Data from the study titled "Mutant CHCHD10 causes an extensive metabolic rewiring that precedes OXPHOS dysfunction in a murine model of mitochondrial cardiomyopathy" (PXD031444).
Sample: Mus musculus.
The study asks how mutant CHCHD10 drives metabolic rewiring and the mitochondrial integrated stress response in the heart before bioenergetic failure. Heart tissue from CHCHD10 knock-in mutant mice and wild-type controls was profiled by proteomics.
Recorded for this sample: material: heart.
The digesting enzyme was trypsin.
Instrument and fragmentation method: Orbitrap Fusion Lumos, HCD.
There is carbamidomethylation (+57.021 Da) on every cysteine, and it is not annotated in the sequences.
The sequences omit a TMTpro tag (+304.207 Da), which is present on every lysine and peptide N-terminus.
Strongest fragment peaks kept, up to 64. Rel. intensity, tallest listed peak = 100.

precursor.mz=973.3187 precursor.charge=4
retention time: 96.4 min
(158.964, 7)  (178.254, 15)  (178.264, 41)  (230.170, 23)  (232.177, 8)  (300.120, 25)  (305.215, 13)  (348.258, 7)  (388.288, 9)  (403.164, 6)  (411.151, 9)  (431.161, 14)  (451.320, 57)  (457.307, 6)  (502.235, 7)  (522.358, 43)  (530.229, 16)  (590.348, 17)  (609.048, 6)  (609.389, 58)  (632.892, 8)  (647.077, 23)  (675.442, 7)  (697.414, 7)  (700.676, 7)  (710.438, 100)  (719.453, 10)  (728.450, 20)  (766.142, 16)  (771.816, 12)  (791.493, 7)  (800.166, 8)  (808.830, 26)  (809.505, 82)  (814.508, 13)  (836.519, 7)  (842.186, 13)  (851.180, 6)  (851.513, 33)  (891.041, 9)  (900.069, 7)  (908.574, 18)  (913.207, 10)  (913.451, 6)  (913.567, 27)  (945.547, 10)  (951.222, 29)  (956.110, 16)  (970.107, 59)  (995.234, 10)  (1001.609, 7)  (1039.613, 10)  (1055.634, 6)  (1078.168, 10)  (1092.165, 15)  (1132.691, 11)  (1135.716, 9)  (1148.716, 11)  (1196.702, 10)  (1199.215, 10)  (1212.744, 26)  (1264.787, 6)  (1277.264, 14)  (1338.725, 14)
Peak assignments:
300.12: internal PSD
305.22: cleaved tag
431.16: internal PSDM
451.32: y1
457.31: b2-H2O
522.36: y2
530.23: internal PSDMV
590.35: b3
609.39: y3
632.89: b6²⁺
647.08: b9³⁺
697.41: b7²⁺
710.44: y4
728.45: b11³⁺
766.14: b12³⁺
791.49: y5-H2O
808.83: b13³⁺
809.51: y5
851.51: b14³⁺
908.57: y6
913.57: b8²⁺
951.22: b17³⁺
970.11: b9²⁺
1039.61: y7
1092.17: b11²⁺
1148.72: b12²⁺
1212.74: b13²⁺
1264.79: b6
1338.73: y10
Leading candidate: GLDKLEEKLPFLQQPSDMVVTSAK
Chance of being right: 0.99
Calculated mass: 3889.2381 Da | Mass error: +2.0 ppm | Matched intensity: 68% | Backbone bonds with an ion: 16 of 23 | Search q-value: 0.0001 | From protein: Perilipin-5 (Plin5, Q8BVZ1) | Residues: 111-134